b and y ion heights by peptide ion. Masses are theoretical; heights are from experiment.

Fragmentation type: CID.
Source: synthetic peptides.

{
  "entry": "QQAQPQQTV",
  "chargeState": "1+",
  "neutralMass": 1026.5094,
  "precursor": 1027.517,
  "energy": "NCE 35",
  "data": {"910.438": [12, "b8"],"899.458": [1, "y8"],"809.390": [11, "b7"],"771.400": [7, "y7"],"700.362": [7, "y6"],"681.331": [4, "b6"],"572.304": [100, "y5"],"553.273": [2, "b5"],"475.251": [1, "y4"],"456.220": [4, "b4"],"347.193": [3, "y3"],"328.162": [1, "b3"]}
}

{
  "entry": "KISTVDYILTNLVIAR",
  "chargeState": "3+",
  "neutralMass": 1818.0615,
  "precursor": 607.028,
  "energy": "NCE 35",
  "data": {"1460.836": [1, "b13"],"1361.767": [1, "b12"],"1248.683": [2, "b11"],"1175.715": [1, "y10"],"1134.641": [2, "b10"],"1033.593": [12, "b9"],"1012.651": [1, "y9"],"920.509": [31, "b8"],"899.567": [19, "y8"],"845.991": [1, "y15++"],"822.982": [17, "b15++"],"807.425": [24, "b7"],"789.448": [2, "y14++"],"787.464": [46, "b14++"],"786.483": [41, "y7"],"745.932": [1, "y13++"],"730.922": [74, "b13++"],"695.409": [1, "y12++"],"685.436": [33, "y6"],"681.387": [89, "b12++"],"645.874": [3, "y11++"],"644.361": [9, "b6"],"624.845": [15, "b11++"],"588.361": [1, "y10++"],"571.393": [24, "y5"],"567.824": [27, "b10++"],"529.334": [4, "b5"],"517.300": [28, "b9++"],"506.829": [4, "y9++"],"460.758": [14, "b8++"],"458.309": [100, "y4"],"450.287": [16, "y8++"],"430.266": [1, "b4"],"404.216": [3, "b7++"],"393.745": [12, "y7++"],"359.240": [89, "y3"],"343.221": [4, "y6++"],"329.218": [3, "b3"],"286.200": [1, "y5++"],"246.156": [20, "y2"],"242.186": [2, "b2"],"229.658": [1, "y4++"],"175.119": [3, "y1"]}
}

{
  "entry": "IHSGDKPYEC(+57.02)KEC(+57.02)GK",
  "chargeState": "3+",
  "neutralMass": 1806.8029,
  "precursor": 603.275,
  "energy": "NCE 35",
  "data": {"1413.614": [1, "y11"],"1315.610": [1, "b11"],"1298.587": [1, "y10"],"1187.515": [1, "b10"],"1170.492": [3, "y9"],"1073.439": [1, "y8"],"1027.484": [1, "b9"],"910.376": [1, "y7"],"898.442": [1, "b8"],"847.867": [2, "y14++"],"831.356": [3, "b14++"],"802.845": [1, "b13++"],"781.333": [5, "y6"],"779.337": [100, "y13++"],"735.821": [16, "y12++"],"722.830": [2, "b12++"],"707.310": [1, "y11++"],"658.309": [1, "b11++"],"649.797": [15, "y10++"],"638.326": [1, "b6"],"621.302": [1, "y5"],"594.261": [2, "b10++"],"585.750": [7, "y9++"],"514.246": [1, "b9++"],"510.231": [3, "b5"],"493.208": [1, "y4"],"455.691": [1, "y7++"],"449.725": [1, "b8++"],"395.204": [1, "b4"],"391.170": [3, "y6++"],"368.193": [1, "b7++"],"364.165": [2, "y3"],"338.182": [1, "b3"],"255.619": [1, "b5++"],"251.150": [18, "b2"],"204.134": [1, "y2"]}
}

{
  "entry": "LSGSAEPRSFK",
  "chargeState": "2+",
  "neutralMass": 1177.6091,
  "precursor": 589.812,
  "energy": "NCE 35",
  "data": {"1065.532": [8, "y10"],"1032.511": [12, "b10"],"978.500": [26, "y9"],"921.479": [7, "y8"],"885.442": [3, "b9"],"834.447": [25, "y7"],"798.410": [4, "b8"],"763.410": [26, "y6"],"642.309": [1, "b7"],"634.367": [100, "y5"],"545.257": [10, "b6"],"537.314": [3, "y4"],"533.270": [55, "y10++"],"489.754": [71, "y9++"],"461.243": [13, "y8++"],"443.225": [1, "b9++"],"417.727": [4, "y7++"],"416.214": [3, "b5"],"382.208": [1, "y6++"],"381.213": [4, "y3"],"345.177": [4, "b4"],"317.687": [3, "y5++"],"294.181": [2, "y2"],"258.145": [1, "b3"],"201.123": [6, "b2"]}
}

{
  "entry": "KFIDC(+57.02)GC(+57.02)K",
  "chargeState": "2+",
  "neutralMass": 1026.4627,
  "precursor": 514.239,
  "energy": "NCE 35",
  "data": {"899.375": [100, "y7"],"881.364": [9, "b7"],"752.307": [60, "y6"],"721.334": [2, "b6"],"664.312": [2, "b5"],"639.223": [28, "y5"],"524.196": [71, "y4"],"504.282": [54, "b4"],"450.191": [3, "y7++"],"441.186": [1, "b7++"],"389.255": [6, "b3"],"376.657": [2, "y6++"],"364.165": [4, "y3"],"361.171": [1, "b6++"],"320.115": [1, "y5++"],"307.143": [3, "y2"],"276.171": [6, "b2"],"147.113": [1, "y1"]}
}

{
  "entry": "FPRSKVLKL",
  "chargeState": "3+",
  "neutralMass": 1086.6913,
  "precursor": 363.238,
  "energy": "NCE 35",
  "data": {"828.509": [6, "b7"],"715.425": [2, "b6"],"687.476": [1, "y6"],"616.357": [9, "b5"],"600.444": [1, "y5"],"488.262": [51, "b4"],"478.806": [83, "b8++"],"472.349": [13, "y4"],"470.819": [100, "y8++"],"422.292": [10, "y7++"],"414.758": [9, "b7++"],"401.230": [4, "b3"],"373.281": [11, "y3"],"344.242": [9, "y6++"],"308.682": [14, "b5++"],"300.726": [1, "y5++"],"260.197": [7, "y2"],"245.128": [1, "b2"],"244.634": [1, "b4++"],"236.678": [10, "y4++"],"201.118": [1, "b3++"],"187.144": [1, "y3++"],"132.102": [6, "y1"]}
}

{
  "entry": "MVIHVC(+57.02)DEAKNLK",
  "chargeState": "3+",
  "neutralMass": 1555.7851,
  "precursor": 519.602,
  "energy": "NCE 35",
  "data": {"1326.683": [1, "y11"],"1213.599": [1, "y10"],"1183.560": [1, "b10"],"1076.541": [6, "y9"],"1055.465": [6, "b9"],"984.428": [9, "b8"],"977.472": [7, "y8"],"855.385": [23, "b7"],"817.441": [6, "y7"],"740.358": [17, "b6"],"713.380": [100, "y12++"],"705.847": [24, "b12++"],"702.414": [13, "y6"],"607.303": [81, "y10++"],"592.284": [14, "b10++"],"580.328": [15, "b5"],"573.372": [14, "y5"],"538.774": [40, "y9++"],"528.236": [22, "b9++"],"502.335": [89, "y4"],"492.717": [24, "b8++"],"489.240": [29, "y8++"],"481.259": [19, "b4"],"428.196": [14, "b7++"],"409.224": [8, "y7++"],"374.240": [22, "y3"],"370.683": [16, "b6++"],"351.711": [24, "y6++"],"344.200": [9, "b3"],"287.190": [17, "y5++"],"260.197": [12, "y2"],"241.133": [3, "b4++"],"231.116": [34, "b2"],"147.113": [1, "y1"]}
}

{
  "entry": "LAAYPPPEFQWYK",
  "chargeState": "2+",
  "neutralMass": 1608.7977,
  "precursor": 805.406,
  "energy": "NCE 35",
  "data": {"1463.699": [1, "b12"],"1425.684": [1, "y11"],"1354.647": [1, "y10"],"1300.636": [1, "b11"],"1191.583": [100, "y9"],"1114.557": [1, "b10"],"1094.531": [12, "y8"],"997.478": [1, "y7"],"986.498": [1, "b9"],"900.425": [1, "y6"],"839.430": [1, "b8"],"771.382": [1, "y5"],"748.864": [1, "y12++"],"713.346": [3, "y11++"],"677.827": [17, "y10++"],"624.314": [1, "y4"],"613.334": [1, "b6"],"596.295": [62, "y9++"],"547.769": [3, "y8++"],"516.282": [4, "b5"],"499.243": [1, "y7++"],"496.255": [1, "y3"],"450.716": [1, "y6++"],"419.229": [15, "b4"],"310.176": [1, "y2"],"256.166": [5, "b3"]}
}

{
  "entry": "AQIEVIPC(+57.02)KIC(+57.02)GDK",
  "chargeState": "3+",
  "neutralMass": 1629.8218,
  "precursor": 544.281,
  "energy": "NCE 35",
  "data": {"1189.607": [1, "y10"],"1090.538": [1, "y9"],"977.454": [1, "y8"],"880.402": [1, "y7"],"780.400": [1, "y13++"],"751.435": [1, "b7"],"742.865": [1, "b13++"],"720.371": [1, "y6"],"716.370": [100, "y12++"],"685.352": [1, "b12++"],"659.828": [33, "y11++"],"656.841": [1, "b11++"],"654.382": [2, "b6"],"595.307": [6, "y10++"],"592.276": [1, "y5"],"545.773": [1, "y9++"],"489.231": [8, "y8++"],"479.192": [1, "y4"],"442.230": [2, "b4"],"319.161": [1, "y3"],"313.187": [3, "b3"],"296.642": [1, "y5++"],"262.140": [1, "y2"],"240.100": [1, "y4++"],"200.103": [9, "b2"]}
}

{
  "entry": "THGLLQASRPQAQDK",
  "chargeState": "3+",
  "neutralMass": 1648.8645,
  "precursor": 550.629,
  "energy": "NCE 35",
  "data": {"1354.744": [1, "y12"],"1260.681": [1, "b12"],"1241.660": [1, "y11"],"1189.644": [1, "b11"],"1128.576": [1, "y10"],"1061.585": [1, "b10"],"1000.517": [1, "y9"],"964.532": [1, "b9"],"929.480": [1, "y8"],"842.448": [1, "y7"],"808.431": [1, "b8"],"774.916": [1, "y14++"],"752.387": [4, "b14++"],"721.399": [1, "b7"],"706.386": [100, "y13++"],"694.873": [1, "b13++"],"686.347": [3, "y6"],"677.875": [7, "y12++"],"650.362": [1, "b6"],"630.844": [1, "b12++"],"621.333": [8, "y11++"],"595.325": [1, "b11++"],"589.294": [1, "y5"],"564.791": [2, "y10++"],"531.296": [1, "b10++"],"522.303": [2, "b5"],"500.762": [2, "y9++"],"482.770": [2, "b9++"],"465.244": [1, "y8++"],"461.235": [1, "y4"],"421.728": [1, "y7++"],"409.219": [1, "b4"],"404.719": [1, "b8++"],"390.198": [1, "y3"],"361.203": [1, "b7++"],"343.677": [1, "y6++"],"325.685": [1, "b6++"],"296.135": [2, "b3"],"295.151": [1, "y5++"],"262.140": [1, "y2"],"239.114": [8, "b2"],"231.121": [1, "y4++"],"205.113": [1, "b4++"]}
}